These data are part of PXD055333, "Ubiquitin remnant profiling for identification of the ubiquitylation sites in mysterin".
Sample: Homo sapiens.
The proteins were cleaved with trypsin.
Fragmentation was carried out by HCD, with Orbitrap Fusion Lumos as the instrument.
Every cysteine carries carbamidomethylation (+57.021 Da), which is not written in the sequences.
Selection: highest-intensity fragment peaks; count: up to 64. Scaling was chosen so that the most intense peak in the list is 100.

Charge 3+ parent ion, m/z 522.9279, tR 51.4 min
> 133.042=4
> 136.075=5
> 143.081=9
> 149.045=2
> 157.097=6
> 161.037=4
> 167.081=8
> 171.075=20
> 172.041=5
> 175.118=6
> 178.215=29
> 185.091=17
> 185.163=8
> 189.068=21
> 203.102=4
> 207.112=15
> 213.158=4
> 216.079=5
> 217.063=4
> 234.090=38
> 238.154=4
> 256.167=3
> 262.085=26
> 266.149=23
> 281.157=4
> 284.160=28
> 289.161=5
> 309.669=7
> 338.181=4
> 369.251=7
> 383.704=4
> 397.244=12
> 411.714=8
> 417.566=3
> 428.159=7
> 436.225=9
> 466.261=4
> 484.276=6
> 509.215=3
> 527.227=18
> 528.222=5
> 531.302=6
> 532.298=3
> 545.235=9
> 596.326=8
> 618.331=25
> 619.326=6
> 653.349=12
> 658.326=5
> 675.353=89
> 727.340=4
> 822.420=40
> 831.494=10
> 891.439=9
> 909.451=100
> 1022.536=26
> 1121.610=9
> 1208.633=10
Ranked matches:
#1 CTPSVISFGSK[+114.0429]NR [99%]
Formula: C65H107N21O22S | Calculated monoisotopic mass: 1565.7620 Da | Mass error: -0.1 ppm | Backbone bonds with an ion: 11 of 12 | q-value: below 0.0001 | Source protein: Heat shock protein 105 kDa (HSPH1, Q92598) | Species: Homo sapiens | Observed mass: 1565.762 Da | Residues the ladder does not order: C1-T2
Matched peaks: y1 at 175.118 | y2 at 289.161 | y3 at 531.302 | y4 at 618.331 | y4(2+) at 309.669 | y5 at 675.353 | y5(2+) at 338.181 | y6 at 822.420 | y6(2+) at 411.714 | y7 at 909.451 | y8 at 1022.536 | y9 at 1121.610 | y10 at 1208.633 | y11(2+) at 653.349 | b2 at 262.085 | b5 at 545.235 | b6 at 658.326 | y7-H2O at 891.439 | b4-H2O at 428.159 | b5-H2O at 527.227 | b7-H2O at 727.340 | a1 at 133.042 | a2 at 234.090 | internal PS-CO at 157.097 | internal PS-H2O at 167.081 | internal PS at 185.091 | internal VI-CO at 185.163 | internal VI at 213.158 | internal PSV-H2O at 266.149 | internal PSV at 284.160 | internal PSVI at 397.244 | internal PSVIS at 484.276